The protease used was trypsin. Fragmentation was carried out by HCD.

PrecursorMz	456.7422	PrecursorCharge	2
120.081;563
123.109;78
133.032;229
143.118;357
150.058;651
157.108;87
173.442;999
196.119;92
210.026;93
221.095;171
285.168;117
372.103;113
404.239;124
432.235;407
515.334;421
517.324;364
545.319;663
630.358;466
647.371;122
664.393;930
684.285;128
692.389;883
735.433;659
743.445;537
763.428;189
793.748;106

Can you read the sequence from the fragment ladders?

For precursor m/z 456.7422 and charge 2+: neutral mass 911.470 Da.

b series, read from the N-terminus, beginning at a proton (1.007):
b2 285.168: +284.161 = tentatively Q + R, order unknown
b3 432.235: +147.067 = F
b4 545.319: +113.084 = L/I
b5 692.389: +147.070 = F
b6 763.428: +71.039 = A
From the last b ion to the whole peptide (MH+, less water): 131.04 = M

These steps get as far as [284.161]FLFAM, leaving the gaps open. L is written for L/I.

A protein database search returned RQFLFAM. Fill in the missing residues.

The gap of 284.161 is RQ, calculated 284.160.
The peptide's calculated mass is 911.469 Da.

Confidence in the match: 98%
Fragment matches:
ion	m/z
imm F	120.081
y1	150.058
y2	221.095
b2	285.168
a3	404.239
b3	432.235
a4	517.324
b4	545.319
a5	664.393
b5	692.389
a6	735.433
b6	763.428